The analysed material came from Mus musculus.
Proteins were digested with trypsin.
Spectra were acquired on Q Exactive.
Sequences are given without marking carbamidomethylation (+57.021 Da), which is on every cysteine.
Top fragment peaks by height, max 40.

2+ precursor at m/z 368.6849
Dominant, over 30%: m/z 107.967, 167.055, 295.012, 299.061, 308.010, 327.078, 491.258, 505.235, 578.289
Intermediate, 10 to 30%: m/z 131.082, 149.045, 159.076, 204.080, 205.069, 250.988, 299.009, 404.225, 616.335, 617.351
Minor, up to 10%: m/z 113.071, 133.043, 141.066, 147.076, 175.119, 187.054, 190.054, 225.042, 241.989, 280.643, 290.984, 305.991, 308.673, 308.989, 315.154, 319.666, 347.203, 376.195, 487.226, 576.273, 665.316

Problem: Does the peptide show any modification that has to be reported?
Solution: No.

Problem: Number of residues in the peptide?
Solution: 8 amino acid residues.

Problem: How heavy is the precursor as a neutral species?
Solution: M = (m/z − 1.00728) × 2 = 735.355 Da.

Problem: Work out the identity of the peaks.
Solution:
ion	m/z
y1 +R	175.12
y3 +AT	347.20
y4 +G	404.23
y5 +S	491.26
y6 +S	578.29
y7 +S	665.32
b2 +AS	159.08
y6-H2O++	280.64
b2-H2O	141.07
a2	131.08

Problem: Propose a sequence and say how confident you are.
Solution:
  ASSSGATR: very strong, 99%

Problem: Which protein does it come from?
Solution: Gelsolin (Gsn, P13020), residues 568 to 575 (shared; other genes: 1).

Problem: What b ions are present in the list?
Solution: b2.

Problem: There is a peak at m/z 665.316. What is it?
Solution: m/z 665.316, ion y7, the last 7 residues (SSSGATR), charge 1+.

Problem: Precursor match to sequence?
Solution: The theoretical m/z is 368.6828, which gives an error of +5.6 ppm.